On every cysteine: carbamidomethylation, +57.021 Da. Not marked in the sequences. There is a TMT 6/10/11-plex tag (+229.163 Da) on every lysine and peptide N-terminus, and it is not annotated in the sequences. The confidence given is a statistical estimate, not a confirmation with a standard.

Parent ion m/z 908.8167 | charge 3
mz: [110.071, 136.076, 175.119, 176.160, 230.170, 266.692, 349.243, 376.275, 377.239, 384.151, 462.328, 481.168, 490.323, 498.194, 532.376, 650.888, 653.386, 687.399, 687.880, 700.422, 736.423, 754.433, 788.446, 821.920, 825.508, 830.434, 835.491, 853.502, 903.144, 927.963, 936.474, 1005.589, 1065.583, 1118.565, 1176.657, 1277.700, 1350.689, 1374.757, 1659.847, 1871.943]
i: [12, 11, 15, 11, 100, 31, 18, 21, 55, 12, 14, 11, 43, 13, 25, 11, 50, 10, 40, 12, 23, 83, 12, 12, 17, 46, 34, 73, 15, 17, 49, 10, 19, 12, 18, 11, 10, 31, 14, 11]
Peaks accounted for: y1 = 376.275, y2 = 532.376, y2++ = 266.692, y7 = 1005.589, y9 = 1176.657, y10 = 1277.700, y11 = 1374.757, y11++ = 687.880, y14 = 1659.847, y14++ = 830.434, y16 = 1871.943, y16++ = 936.474, b1 = 377.239, b2 = 490.323, b3 = 653.386, b4 = 754.433, b5 = 853.502, b7 = 1065.583, b10 = 1350.689, y4-NH3 = 687.399, y5-NH3 = 788.446, y14-NH3++ = 821.920, y16-NH3++ = 927.963, b4-H2O = 736.423, b5-H2O = 835.491, a1 = 349.243, a2 = 462.328, a5 = 825.508, p-NH3+++ = 903.144, internal-PN(deam)GN = 384.151, internal-PN(deam)GNN = 498.194, imm. Y = 136.076, cleaved tag = 230.170
Sequences that fit:
1) FLYTVPN(deam)GNNPTGNSLTGDRK (prob. 0.99)
Molecular formula: C114[13C]8H192N30[15N]2O38; Backbone bonds with an ion: 12 of 20; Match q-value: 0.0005; Taxon: Mus musculus; Stretches of unproven order: P6-N7, G8-N10, G13-N14, S15-D19

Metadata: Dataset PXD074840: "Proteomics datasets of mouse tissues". Species sampled: Mus musculus. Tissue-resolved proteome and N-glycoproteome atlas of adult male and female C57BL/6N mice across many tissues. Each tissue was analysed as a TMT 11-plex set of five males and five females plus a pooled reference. Sample conditions: strain: C57BL/6N; sex: male and female mixed in TMT set. Protein cleavage by trypsin. Fragmentation by HCD; spectra measured on Orbitrap Exploris 240.